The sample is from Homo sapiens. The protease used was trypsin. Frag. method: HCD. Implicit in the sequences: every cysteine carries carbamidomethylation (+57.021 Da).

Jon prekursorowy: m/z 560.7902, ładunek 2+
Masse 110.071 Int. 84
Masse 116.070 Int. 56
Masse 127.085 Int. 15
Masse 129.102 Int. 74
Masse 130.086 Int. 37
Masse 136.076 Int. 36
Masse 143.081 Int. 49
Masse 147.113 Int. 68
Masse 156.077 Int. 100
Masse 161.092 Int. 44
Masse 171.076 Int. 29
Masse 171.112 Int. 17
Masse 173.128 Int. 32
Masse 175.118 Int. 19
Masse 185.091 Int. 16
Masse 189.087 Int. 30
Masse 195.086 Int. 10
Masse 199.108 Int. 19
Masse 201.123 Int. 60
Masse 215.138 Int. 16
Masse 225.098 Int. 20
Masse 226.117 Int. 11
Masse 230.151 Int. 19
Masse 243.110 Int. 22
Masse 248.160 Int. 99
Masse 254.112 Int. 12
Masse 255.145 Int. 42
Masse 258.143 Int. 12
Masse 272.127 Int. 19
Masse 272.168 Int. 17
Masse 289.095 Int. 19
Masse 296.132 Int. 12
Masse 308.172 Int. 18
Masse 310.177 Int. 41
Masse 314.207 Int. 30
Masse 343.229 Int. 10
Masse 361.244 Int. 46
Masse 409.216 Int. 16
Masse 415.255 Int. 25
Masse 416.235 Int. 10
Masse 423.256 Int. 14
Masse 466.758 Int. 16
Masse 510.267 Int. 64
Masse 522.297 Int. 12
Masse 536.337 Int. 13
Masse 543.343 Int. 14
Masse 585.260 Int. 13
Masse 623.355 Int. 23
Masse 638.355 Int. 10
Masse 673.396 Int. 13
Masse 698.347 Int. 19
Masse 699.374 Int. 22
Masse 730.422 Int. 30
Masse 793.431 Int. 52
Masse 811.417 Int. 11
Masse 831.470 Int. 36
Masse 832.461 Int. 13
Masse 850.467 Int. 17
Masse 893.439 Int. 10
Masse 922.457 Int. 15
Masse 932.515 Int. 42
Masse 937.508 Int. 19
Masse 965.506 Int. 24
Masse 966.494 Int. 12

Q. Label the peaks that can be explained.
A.
156.077 → y1
110.071 → Imm-H
510.267 → y9++
793.431 → y7
965.506 → b9
243.110 → y2
225.098 → y2-H2O
199.108 → b2
937.508 → a9
171.112 → a2

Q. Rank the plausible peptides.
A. TPEPRPSLSH
Assignment confidence: almost certain, 99%
Other possibilities: none

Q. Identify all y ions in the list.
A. y1, y2, y7 and y9.

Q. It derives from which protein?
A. N-acetylmuramoyl-L-alanine amidase (PGLYRP2, Q96PD5), residues 289 to 298.